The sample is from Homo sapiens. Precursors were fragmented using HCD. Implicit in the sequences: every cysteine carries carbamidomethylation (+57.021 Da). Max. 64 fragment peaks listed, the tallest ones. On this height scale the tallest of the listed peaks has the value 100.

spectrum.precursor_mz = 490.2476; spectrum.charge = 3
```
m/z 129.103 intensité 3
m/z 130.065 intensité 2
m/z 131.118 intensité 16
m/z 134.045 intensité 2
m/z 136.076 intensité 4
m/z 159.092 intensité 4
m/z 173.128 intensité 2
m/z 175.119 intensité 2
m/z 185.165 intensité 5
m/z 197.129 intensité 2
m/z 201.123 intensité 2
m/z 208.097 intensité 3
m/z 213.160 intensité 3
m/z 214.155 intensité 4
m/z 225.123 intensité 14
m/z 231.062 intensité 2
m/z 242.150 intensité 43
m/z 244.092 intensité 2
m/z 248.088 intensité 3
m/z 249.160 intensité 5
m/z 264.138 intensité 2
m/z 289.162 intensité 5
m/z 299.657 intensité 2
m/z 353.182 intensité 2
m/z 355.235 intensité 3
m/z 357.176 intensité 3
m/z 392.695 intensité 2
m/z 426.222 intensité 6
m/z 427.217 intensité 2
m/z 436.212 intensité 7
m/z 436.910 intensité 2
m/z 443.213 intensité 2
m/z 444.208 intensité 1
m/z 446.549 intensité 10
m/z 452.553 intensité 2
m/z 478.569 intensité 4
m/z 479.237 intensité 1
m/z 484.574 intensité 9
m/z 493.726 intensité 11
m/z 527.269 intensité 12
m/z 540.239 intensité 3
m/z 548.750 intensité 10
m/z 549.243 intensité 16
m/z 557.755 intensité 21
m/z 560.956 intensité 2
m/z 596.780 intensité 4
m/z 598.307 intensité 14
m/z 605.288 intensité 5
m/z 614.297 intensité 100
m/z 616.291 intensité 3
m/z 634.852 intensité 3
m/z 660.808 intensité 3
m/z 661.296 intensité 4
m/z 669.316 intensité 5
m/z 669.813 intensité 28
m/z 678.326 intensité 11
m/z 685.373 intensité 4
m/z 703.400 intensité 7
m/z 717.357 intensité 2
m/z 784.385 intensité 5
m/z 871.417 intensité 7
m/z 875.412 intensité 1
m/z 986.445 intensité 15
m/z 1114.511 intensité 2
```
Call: LQIQDSWATHNR (prob. 99%)
PTMs: none
Chemical formula: C63H97N21O20
Explained intensity: 76%
Organism: Homo sapiens
Measured neutral mass: 1467.721 Da
Annotated peaks:
```
m/z 129.103 intensité 3 = ?
m/z 130.065 intensité 2 = ?
m/z 131.118 intensité 16 = ?
m/z 134.045 intensité 2 = ?
m/z 136.076 intensité 4 = ?
m/z 159.092 intensité 4 = immonium W
m/z 173.128 intensité 2 = ?
m/z 175.119 intensité 2 = y1
m/z 185.165 intensité 5 = ?
m/z 197.129 intensité 2 = ?
m/z 201.123 intensité 2 = ?
m/z 208.097 intensité 3 = ?
m/z 213.160 intensité 3 = ?
m/z 214.155 intensité 4 = a2
m/z 225.123 intensité 14 = b2-NH3
m/z 231.062 intensité 2 = ?
m/z 242.150 intensité 43 = b2
m/z 244.092 intensité 2 = int. QD
m/z 248.088 intensité 3 = ?
m/z 249.160 intensité 5 = ?
m/z 264.138 intensité 2 = y4²⁺
m/z 289.162 intensité 5 = y2
m/z 299.657 intensité 2 = y5²⁺
m/z 353.182 intensité 2 = ?
m/z 355.235 intensité 3 = b3
m/z 357.176 intensité 3 = int. IQD
m/z 392.695 intensité 2 = y6²⁺
m/z 426.222 intensité 6 = y3
m/z 427.217 intensité 2 = ?
m/z 436.212 intensité 7 = y7²⁺
m/z 436.910 intensité 2 = ?
m/z 443.213 intensité 2 = ?
m/z 444.208 intensité 1 = int. IQDS
m/z 446.549 intensité 10 = ?
m/z 452.553 intensité 2 = y11³⁺
m/z 478.569 intensité 4 = ?
m/z 479.237 intensité 1 = ?
m/z 484.574 intensité 9 = p-NH3³⁺
m/z 493.726 intensité 11 = y8²⁺
m/z 527.269 intensité 12 = y4
m/z 540.239 intensité 3 = ?
m/z 548.750 intensité 10 = y9-H2O²⁺
m/z 549.243 intensité 16 = y9-NH3²⁺
m/z 557.755 intensité 21 = y9²⁺
m/z 560.956 intensité 2 = ?
m/z 596.780 intensité 4 = ?
m/z 598.307 intensité 14 = y5
m/z 605.288 intensité 5 = y10-H2O²⁺
m/z 614.297 intensité 100 = y10²⁺
m/z 616.291 intensité 3 = ?
m/z 634.852 intensité 3 = ?
m/z 660.808 intensité 3 = ?
m/z 661.296 intensité 4 = ?
m/z 669.316 intensité 5 = y11-H2O²⁺
m/z 669.813 intensité 28 = y11-NH3²⁺
m/z 678.326 intensité 11 = y11²⁺
m/z 685.373 intensité 4 = ?
m/z 703.400 intensité 7 = ?
m/z 717.357 intensité 2 = ?
m/z 784.385 intensité 5 = y6
m/z 871.417 intensité 7 = ?
m/z 875.412 intensité 1 = ?
m/z 986.445 intensité 15 = y8
m/z 1114.511 intensité 2 = y9
```